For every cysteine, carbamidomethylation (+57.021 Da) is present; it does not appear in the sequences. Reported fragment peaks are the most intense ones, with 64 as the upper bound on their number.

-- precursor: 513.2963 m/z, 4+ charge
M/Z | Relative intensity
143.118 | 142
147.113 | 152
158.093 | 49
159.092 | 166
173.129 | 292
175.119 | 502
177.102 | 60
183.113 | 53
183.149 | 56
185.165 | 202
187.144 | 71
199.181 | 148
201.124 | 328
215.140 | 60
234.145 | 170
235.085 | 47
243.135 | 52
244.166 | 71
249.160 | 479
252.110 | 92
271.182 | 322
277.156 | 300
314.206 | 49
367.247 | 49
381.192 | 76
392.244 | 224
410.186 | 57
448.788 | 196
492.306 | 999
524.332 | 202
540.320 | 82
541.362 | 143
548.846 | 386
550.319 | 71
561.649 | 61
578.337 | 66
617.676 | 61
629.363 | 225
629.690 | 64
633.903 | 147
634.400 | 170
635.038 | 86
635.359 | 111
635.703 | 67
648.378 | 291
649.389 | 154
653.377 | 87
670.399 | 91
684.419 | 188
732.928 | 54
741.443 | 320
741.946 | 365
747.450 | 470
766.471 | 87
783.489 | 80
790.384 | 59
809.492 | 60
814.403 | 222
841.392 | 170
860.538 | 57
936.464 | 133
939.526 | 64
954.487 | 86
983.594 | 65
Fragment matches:
| m/z | ion |
|---|---|
| 175.12 | y_1+ +R |
| 541.36 | y_4+ +PIR |
| 271.18 | y_4++ |
| 670.40 | y_5+ +E |
| 783.49 | y_6+ +L |
| 392.24 | y_6++ |
| 448.79 | y_7++ +I |
| 983.59 | y_8+ +S |
| 492.31 | y_8++ |
| 548.85 | y_9++ +I |
| 633.90 | y_11++ +GL |
| 684.42 | y_12++ +T |
| 741.44 | y_13++ +N |
| 540.32 | y_14+++ +H |
| 578.34 | y_15+++ +N |
| 635.04 | y_17+++ +GL |
| 841.39 | b_8+ |
| 954.49 | b_9+ +L |
| 158.09 | y_1-NH3+ |
| 524.33 | y_4-NH3+ |
| 653.38 | y_5-NH3+ |
| 766.47 | y_6-NH3+ |
| 732.93 | y_13-NH3++ |
| 936.46 | b_9-H2O+ |
| 177.10 | a_2+ |
| 173.13 | int(IS-CO) |
| 183.11 | int(IS-H2O) |
| 201.12 | int(IS) |
| 215.14 | int(LE-CO) |
| 243.14 | int(LE) |
| 252.11 | int(NH) |
| 314.21 | int(LIS) |
| 367.25 | int(PIR) |
| 634.40 | y_11++ isotope |
| 741.95 | y_13++ isotope |
Match: FGLNHNTGLISILEPIRR
Assignment confidence: confident
Precursor mass error: +3.8 ppm | Share of listed intensity explained: 60% | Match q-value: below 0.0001 | Species: Mus musculus | Precursor neutral mass: 2049.156 Da

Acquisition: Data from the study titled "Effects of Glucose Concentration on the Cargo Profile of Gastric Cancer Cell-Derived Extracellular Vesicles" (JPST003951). The sample derives from Mus musculus. The sample: strain: GAN-KP gastric cancer cells; material: extracellular vesicles from conditioned medium. The peptides come from proteins digested with trypsin. Acquisition instrument: Q Exactive.